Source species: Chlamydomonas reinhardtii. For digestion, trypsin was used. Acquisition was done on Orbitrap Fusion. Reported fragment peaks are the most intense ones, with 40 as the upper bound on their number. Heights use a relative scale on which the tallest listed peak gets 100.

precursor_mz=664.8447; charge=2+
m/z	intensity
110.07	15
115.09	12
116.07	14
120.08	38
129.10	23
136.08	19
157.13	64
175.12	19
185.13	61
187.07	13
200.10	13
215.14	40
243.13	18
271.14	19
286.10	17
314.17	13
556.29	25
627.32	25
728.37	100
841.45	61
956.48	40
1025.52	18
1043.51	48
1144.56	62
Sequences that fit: {"LATSDLTAAYFR": 0.99}
Modified residues: none | Intensity explained: 80% | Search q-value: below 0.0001 | Protein match: Methyltransferase domain-containing protein (CHLRE_01g051000v5, A8HNF0) | Protein's organism: Chlamydomonas reinhardtii
Fragment annotation:
120.08 → imm(F)
136.08 → imm(Y)
157.13 → a2
175.12 → y1
185.13 → b2
215.14 → internal-LT
556.29 → y4
627.32 → y5
728.37 → y6
841.45 → y7
956.48 → y8
1025.52 → y9-H2O
1043.51 → y9
1144.56 → y10